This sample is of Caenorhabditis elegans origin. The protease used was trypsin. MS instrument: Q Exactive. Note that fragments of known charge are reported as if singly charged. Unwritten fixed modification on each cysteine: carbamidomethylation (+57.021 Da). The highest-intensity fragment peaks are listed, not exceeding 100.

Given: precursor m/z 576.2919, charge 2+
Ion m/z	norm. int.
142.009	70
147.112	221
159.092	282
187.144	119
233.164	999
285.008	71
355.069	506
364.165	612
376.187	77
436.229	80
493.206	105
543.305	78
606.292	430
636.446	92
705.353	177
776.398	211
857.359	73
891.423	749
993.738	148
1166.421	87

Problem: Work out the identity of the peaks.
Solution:
y1+	147.112
y3+	364.165
y4+	493.206
y5+	606.292
y6+	705.353
y7+	776.398
y8+	891.423
b3+	376.187
a2+	233.164

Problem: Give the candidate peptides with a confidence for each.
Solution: LFDAVLECGK
Probability: 99%